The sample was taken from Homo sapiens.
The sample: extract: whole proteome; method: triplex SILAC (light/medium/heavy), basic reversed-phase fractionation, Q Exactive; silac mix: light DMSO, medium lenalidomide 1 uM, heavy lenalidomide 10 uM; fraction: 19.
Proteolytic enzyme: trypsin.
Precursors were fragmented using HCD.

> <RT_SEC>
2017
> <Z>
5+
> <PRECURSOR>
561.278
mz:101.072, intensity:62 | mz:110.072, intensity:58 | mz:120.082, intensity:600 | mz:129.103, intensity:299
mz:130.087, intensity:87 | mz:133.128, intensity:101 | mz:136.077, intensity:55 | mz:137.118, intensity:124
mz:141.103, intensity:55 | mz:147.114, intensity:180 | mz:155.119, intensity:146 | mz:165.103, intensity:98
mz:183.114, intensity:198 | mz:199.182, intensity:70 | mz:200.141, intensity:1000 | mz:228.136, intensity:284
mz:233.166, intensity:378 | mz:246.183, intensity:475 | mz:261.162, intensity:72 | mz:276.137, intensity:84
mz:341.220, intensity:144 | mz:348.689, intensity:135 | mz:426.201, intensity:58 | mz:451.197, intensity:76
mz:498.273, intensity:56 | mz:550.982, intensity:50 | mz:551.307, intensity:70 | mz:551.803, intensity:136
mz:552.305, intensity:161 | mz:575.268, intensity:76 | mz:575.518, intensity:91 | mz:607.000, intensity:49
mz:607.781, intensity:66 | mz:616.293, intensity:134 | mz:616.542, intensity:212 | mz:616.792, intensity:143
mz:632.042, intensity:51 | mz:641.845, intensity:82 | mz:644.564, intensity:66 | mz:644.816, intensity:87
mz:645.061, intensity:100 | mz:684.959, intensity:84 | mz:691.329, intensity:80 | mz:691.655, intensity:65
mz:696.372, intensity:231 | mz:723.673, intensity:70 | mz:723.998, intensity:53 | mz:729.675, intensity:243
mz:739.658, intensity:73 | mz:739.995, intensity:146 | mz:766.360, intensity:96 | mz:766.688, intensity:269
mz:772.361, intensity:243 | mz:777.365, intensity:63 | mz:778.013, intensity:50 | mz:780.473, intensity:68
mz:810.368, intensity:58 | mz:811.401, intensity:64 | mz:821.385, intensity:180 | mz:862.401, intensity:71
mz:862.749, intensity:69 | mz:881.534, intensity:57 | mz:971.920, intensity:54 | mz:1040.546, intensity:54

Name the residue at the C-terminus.
Lysine, written K.

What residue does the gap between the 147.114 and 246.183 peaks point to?
For a gap of 99.069, the match is valine (V), with residue mass 99.068.

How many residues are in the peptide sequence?
Length: 23 residues.

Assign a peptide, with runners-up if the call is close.
NLLFQDC(cam)EKEQDNKTKDPTHDVK
Match confidence: firm

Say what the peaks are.
y1 at 147.11, y2 at 246.18, y4 at 498.27, y6 at 696.37, y6 2+ at 348.69, y7 at 811.40, y9 at 1040.55, y11 2+ at 641.85, y17 3+ at 691.33, y18 3+ at 729.68, y19 3+ at 772.36, y20 3+ at 821.39, b2 at 228.14, b3 at 341.22, y1-H2O at 129.10, y1-NH3 at 130.09, a2 at 200.14, LF-CO internal at 233.17, LF internal at 261.16, FQ internal at 276.14, DPTH internal at 451.20, immonium Q at 101.07, immonium H at 110.07, immonium F at 120.08

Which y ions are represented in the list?
y1, y2, y4, y6, y7, y9, y11, y17, y18, y19 and y20.

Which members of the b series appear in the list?
b2 and b3.

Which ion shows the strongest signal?
m/z 200.141 = a2; the first 2 residues (NL), charge 1+, minus CO.

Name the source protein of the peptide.
Cytoskeleton-associated protein 2 (CKAP2, Q8WWK9), residues 556 to 578.